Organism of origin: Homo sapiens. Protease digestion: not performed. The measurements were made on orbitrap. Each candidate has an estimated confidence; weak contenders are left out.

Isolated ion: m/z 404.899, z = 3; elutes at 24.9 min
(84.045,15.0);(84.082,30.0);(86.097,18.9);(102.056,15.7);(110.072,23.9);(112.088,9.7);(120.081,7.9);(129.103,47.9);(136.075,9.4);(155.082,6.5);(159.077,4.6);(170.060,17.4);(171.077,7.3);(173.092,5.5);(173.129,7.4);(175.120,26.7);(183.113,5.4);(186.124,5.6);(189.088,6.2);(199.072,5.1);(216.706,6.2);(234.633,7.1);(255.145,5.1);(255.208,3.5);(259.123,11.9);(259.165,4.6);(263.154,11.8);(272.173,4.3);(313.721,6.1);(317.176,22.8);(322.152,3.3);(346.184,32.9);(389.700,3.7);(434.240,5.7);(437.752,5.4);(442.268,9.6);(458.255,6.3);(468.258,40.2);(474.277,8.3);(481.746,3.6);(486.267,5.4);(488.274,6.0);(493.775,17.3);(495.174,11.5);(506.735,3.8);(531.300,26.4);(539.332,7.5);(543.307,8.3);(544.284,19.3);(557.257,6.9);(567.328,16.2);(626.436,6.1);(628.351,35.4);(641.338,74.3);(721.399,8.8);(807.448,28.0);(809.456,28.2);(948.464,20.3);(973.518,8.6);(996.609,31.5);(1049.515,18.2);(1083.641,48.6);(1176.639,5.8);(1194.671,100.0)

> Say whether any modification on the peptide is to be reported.
The answer is no.

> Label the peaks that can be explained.
y1 at 175.120, y3 at 346.184, y4 at 474.277, y5 at 531.300, y6 at 628.351, y8 2+ at 442.268, y9 at 996.609, y10 at 1083.641, b4 at 486.267, b2-H2O at 199.072, b4-H2O at 468.258, b4-H2O 2+ at 234.633, b5-H2O at 567.328, b7-H2O at 721.399, a1 at 102.056, a2 at 189.088, imm(E-H2O) at 84.045, imm(K-NH3) at 84.082, imm(L/I) at 86.097, imm(R-NH3) at 112.088

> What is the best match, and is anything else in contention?
- ESIRVPGKGNR - 99%